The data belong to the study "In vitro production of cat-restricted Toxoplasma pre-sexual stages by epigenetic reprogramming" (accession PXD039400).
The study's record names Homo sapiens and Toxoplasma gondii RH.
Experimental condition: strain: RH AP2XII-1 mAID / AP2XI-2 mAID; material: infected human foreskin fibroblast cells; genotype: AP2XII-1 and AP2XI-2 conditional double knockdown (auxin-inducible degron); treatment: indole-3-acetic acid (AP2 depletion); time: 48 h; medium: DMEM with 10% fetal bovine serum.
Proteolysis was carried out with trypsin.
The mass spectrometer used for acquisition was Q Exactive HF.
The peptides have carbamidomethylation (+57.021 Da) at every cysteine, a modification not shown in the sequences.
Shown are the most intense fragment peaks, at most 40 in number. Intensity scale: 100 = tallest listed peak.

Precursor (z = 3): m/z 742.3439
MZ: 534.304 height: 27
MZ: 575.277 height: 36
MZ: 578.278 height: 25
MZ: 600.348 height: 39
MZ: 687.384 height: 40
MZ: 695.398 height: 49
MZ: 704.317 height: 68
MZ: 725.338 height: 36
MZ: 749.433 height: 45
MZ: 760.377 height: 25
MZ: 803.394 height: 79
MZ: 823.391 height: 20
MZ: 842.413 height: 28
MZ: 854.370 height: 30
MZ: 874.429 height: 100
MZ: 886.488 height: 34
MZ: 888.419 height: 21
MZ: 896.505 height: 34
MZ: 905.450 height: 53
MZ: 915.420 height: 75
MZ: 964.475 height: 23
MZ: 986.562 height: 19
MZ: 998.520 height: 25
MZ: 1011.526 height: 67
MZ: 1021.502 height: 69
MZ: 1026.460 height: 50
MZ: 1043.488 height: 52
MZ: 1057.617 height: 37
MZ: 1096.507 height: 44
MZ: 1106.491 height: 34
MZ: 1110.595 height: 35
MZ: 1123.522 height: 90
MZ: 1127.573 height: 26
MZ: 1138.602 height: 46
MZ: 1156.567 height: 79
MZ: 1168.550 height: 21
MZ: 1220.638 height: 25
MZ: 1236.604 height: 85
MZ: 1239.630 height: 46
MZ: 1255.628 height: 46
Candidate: NPEEAKDWSFFAVEAEEAR (90%)
PTMs: none
Formula: C99H141N25O34
Calculated mass: 2224.0073 Da
Precursor mass error: +1.2 ppm
Explained intensity: 21%
Bonds covered: 6 of 18
Residues the ladder does not order: N1-S9, A15-R19
What each peak is:
MZ: 534.304 height: 27 assignment: ?
MZ: 575.277 height: 36 assignment: y5
MZ: 578.278 height: 25 assignment: ?
MZ: 600.348 height: 39 assignment: ?
MZ: 687.384 height: 40 assignment: ?
MZ: 695.398 height: 49 assignment: ?
MZ: 704.317 height: 68 assignment: y6
MZ: 725.338 height: 36 assignment: ?
MZ: 749.433 height: 45 assignment: ?
MZ: 760.377 height: 25 assignment: ?
MZ: 803.394 height: 79 assignment: y7
MZ: 823.391 height: 20 assignment: ?
MZ: 842.413 height: 28 assignment: ?
MZ: 854.370 height: 30 assignment: ?
MZ: 874.429 height: 100 assignment: y8
MZ: 886.488 height: 34 assignment: ?
MZ: 888.419 height: 21 assignment: ?
MZ: 896.505 height: 34 assignment: ?
MZ: 905.450 height: 53 assignment: ?
MZ: 915.420 height: 75 assignment: ?
MZ: 964.475 height: 23 assignment: ?
MZ: 986.562 height: 19 assignment: ?
MZ: 998.520 height: 25 assignment: ?
MZ: 1011.526 height: 67 assignment: ?
MZ: 1021.502 height: 69 assignment: y9
MZ: 1026.460 height: 50 assignment: ?
MZ: 1043.488 height: 52 assignment: ?
MZ: 1057.617 height: 37 assignment: ?
MZ: 1096.507 height: 44 assignment: ?
MZ: 1106.491 height: 34 assignment: ?
MZ: 1110.595 height: 35 assignment: ?
MZ: 1123.522 height: 90 assignment: ?
MZ: 1127.573 height: 26 assignment: ?
MZ: 1138.602 height: 46 assignment: ?
MZ: 1156.567 height: 79 assignment: ?
MZ: 1168.550 height: 21 assignment: y10
MZ: 1220.638 height: 25 assignment: ?
MZ: 1236.604 height: 85 assignment: ?
MZ: 1239.630 height: 46 assignment: ?
MZ: 1255.628 height: 46 assignment: ?